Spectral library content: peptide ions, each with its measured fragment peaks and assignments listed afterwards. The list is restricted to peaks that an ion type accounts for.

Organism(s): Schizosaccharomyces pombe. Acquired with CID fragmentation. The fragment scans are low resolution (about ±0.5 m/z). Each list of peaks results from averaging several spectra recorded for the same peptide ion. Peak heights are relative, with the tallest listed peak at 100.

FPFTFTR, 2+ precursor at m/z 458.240
175.10 | 2 <y1>,
217.20 | 19 <a2>,
245.10 | 20 <b2>,
276.20 | 3 <y2>,
327.30 | 8 <y5-H2O²⁺>,
336.30 | 7 <y5²⁺>,
375.90 | 30 <y6-H2O²⁺>,
384.90 | 100 <y6²⁺>,
392.20 | 6 <b3>,
423.20 | 25 <y3>,
424.30 | 4 <y3 isotope>,
449.40 | 45 <parent-H2O²⁺>,
493.30 | 3 <b4>,
524.30 | 38 <y4>,
525.40 | 7 <y4 isotope>,
653.40 | 4 <y5-H2O>,
671.40 | 94 <y5>,
672.40 | 25 <y5 isotope>,
768.40 | 15 <y6>,
769.50 | 5 <y6 isotope>
Assignment confidence: confident